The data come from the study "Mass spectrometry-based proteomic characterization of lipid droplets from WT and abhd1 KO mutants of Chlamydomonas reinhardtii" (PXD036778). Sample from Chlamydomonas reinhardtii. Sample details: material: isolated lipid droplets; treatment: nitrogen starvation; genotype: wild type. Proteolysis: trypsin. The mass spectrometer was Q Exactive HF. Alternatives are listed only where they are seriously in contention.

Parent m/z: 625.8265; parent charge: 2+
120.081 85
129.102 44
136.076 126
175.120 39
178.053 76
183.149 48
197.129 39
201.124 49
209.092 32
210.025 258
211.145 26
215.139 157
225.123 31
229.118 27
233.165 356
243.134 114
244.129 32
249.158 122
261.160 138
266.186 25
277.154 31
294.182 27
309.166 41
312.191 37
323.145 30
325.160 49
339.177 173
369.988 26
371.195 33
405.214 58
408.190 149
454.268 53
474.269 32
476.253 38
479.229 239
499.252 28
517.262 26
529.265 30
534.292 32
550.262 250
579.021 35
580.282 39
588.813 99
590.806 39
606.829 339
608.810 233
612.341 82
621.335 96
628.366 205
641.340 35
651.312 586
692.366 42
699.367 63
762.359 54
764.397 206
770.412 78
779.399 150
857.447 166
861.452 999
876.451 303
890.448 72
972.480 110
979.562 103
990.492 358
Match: FIEPITAAC[Carbamidomethyl]TK (confident)
PTMs: carbamidomethylation on C9
Chemical formula: C56H91N13O17S
Mass error: +0.6 ppm
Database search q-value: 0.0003
Observed mass: 1249.638 Da
Order not fixed by the main ion series: F1-I2, C9-K11
Identified fragments: 120.081 [immonium F] | 129.102 [y(1)-H2O] | 183.149 [internal PI-CO] | 197.129 [internal IT-H2O] | 211.145 [internal PI] | 215.139 [internal IT] | 225.123 [internal IE-H2O] | 233.165 [a(2)] | 243.134 [internal IE] | 244.129 [internal TAA] | 261.160 [b(2)] | 294.182 [internal PIT-H2O] | 312.191 [internal PIT] | 408.190 [y(3)] | 454.268 [internal PITAA] | 479.229 [y(4)] | 550.262 [y(5)] | 651.312 [y(6)] | 764.397 [y(7)] | 861.452 [y(8)] | 972.480 [y(9)-H2O] | 990.492 [y(9)]